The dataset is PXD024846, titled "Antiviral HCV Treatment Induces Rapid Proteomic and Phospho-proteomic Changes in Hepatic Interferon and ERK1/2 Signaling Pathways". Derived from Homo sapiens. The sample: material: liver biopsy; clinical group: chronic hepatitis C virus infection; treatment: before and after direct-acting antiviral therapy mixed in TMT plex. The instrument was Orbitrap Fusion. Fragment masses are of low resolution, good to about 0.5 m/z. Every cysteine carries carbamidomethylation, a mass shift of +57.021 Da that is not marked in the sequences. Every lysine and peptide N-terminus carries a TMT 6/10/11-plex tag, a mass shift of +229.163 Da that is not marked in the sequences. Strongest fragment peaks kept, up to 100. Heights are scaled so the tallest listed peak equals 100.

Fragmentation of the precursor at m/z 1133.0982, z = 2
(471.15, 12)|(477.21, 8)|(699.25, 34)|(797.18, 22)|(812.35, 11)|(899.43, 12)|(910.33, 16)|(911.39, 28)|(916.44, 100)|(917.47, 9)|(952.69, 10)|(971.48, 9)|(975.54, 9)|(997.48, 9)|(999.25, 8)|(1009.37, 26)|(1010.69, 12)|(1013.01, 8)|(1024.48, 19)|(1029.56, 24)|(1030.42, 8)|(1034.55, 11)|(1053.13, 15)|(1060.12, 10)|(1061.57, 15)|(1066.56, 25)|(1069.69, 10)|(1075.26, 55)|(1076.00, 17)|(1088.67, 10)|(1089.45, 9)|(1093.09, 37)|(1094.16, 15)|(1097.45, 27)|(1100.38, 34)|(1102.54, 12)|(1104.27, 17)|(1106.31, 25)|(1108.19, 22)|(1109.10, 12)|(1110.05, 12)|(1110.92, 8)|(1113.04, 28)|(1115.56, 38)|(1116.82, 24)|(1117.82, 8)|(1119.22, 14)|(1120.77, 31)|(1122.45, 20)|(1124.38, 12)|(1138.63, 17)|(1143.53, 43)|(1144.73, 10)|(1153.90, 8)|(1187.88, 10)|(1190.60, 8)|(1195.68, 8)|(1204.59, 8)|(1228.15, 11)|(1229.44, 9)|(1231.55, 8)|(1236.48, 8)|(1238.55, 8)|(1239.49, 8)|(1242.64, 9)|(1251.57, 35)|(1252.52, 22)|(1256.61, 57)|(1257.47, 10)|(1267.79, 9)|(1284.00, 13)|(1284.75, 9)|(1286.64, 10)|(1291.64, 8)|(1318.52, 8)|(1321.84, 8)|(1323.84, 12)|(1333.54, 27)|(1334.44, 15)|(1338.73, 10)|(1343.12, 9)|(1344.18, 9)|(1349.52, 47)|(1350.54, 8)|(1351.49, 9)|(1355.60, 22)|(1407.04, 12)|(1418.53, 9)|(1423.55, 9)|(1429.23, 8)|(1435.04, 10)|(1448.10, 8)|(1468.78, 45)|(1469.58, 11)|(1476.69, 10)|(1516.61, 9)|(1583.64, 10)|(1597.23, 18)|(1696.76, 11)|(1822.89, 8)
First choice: DGS(ph)IDLVINLPNNNTK
Chance of being right: 99%
Theoretical neutral mass: 2264.1819 Da; Matched intensity: 42%; Backbone bonds with an ion: 8 of 15; Source protein: Carbamoyl-phosphate synthase [ammonia], mitochondrial (CPS1, P31327); Species: Homo sapiens
What each peak is: b3-98 = 471.15 | y2 = 477.21 | b5-98 = 699.25 | b5 = 797.18 | b6-98 = 812.35 | y6-17 = 899.43 | b6 = 910.33 | b7-98 = 911.39 | y6 = 916.44 | y6 M+1 = 917.47 | b7 = 1009.37 | b8-98 = 1024.48 | y7 = 1029.56 | y7 M+1 = 1030.42 | b8 = 1122.45 | b9-98 = 1138.63 | y8 = 1143.53 | b9 = 1236.48 | y9-18 = 1238.55 | y9-17 = 1239.49 | b10-98 = 1251.57 | b10-98 M+1 = 1252.52 | y9 = 1256.61 | y9 M+1 = 1257.47 | b10 = 1349.52 | b10 M+1 = 1350.54 | y10 = 1355.60 | y11 = 1468.78 | y13 = 1696.76 | y15-98 = 1822.89